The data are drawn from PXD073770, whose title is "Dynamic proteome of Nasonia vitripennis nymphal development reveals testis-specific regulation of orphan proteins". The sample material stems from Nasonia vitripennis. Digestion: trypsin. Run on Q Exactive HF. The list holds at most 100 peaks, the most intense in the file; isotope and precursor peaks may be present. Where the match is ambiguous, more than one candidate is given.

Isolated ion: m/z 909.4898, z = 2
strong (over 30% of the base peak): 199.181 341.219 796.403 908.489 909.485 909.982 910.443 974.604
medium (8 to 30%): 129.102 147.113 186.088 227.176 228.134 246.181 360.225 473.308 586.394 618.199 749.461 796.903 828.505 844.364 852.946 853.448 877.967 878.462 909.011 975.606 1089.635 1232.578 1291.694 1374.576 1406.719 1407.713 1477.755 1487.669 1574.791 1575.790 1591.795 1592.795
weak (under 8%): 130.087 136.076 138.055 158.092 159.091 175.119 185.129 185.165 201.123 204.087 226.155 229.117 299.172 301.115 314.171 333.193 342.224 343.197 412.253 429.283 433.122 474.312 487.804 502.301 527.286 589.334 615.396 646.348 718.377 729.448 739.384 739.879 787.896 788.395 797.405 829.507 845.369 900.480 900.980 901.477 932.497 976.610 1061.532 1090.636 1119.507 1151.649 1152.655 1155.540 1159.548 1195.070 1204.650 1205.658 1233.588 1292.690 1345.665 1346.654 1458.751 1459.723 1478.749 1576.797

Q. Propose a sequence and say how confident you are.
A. IINADSDDPKYIINVK
Probability: 99%

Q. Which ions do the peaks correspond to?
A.
- 129.10: y1-H2O
- 130.09: y1-NH3
- 136.08: imm(Y)
- 147.11: y1
- 158.09: int. NA-CO
- 186.09: int. NA
- 199.18: a2
- 226.16: int. PK
- 227.18: b2
- 228.13: int. IN
- 246.18: y2
- 299.17: int. INA
- 301.12: int. NAD
- 341.22: b3
- 342.22: b3 13C
- 343.20: y3-NH3
- 360.23: y3
- 412.25: b4
- 433.12: int. DSDD
- 473.31: y4
- 474.31: y4 13C
- 487.80: y8^2
- 502.30: int. PKYI
- 527.29: b5
- 586.39: y5
- 646.35: y11^2
- 739.38: y13^2
- 739.88: y13^2 13C
- 749.46: y6
- 787.90: y14-NH3^2
- 788.40: y14-NH3^2 13C
- 796.40: y14^2
- 796.90: y14^2 13C
- 797.41: y14^2 13C2
- 844.36: b8
- 845.37: b8 13C
- 852.95: y15^2
- 853.45: y15^2 13C
- 900.48: parent-H2O^2
- 900.98: parent-NH3^2
- 901.48: parent-NH3^2 13C
- 909.49: parent^2
- 909.98: parent^2 13C
- 974.60: y8
- 975.61: y8 13C
- 976.61: y8 13C2
- 1089.64: y9
- 1090.64: y9 13C
- 1204.65: y10
- 1205.66: y10 13C
- 1232.58: b11
- 1233.59: b11 13C
- 1291.69: y11
- 1292.69: y11 13C
- 1345.67: b12
- 1406.72: y12
- 1407.71: y12 13C
- 1458.75: b13
- 1477.76: y13
- 1478.75: y13 13C
- 1591.80: y14
- 1592.80: y14 13C

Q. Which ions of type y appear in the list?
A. y1, y2, y3, y4, y5, y6, y8, y9, y10, y11, y12, y13, y14 and y15.

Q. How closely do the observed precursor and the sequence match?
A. The calculated value is m/z 909.4858, and the resulting error is +4.4 ppm.